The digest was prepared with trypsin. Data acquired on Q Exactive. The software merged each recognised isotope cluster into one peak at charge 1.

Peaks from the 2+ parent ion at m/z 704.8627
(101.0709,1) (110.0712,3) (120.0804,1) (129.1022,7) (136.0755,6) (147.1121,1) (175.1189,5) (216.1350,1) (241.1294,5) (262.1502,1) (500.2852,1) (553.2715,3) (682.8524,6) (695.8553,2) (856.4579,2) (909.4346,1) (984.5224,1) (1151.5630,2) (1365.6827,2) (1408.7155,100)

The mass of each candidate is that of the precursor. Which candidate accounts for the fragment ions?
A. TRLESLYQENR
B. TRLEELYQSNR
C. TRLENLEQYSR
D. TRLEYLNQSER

Which one? C, TRLENLEQYSR. Matched b and y ions stand at 4 for A, 4 for B, 8 for C and 4 for D.

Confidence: confident, 99%
Ion assignments: 175.12 [y1], 262.15 [y2], 553.27 [y4], 909.43 [y7], 1151.56 [y9], 500.29 [b4], 856.46 [b7], 984.52 [b8], 241.13 [b2-NH3], 695.86 [prec-H2O++], 1408.72 [prec], 101.07 [Q immonium], 136.08 [Y immonium]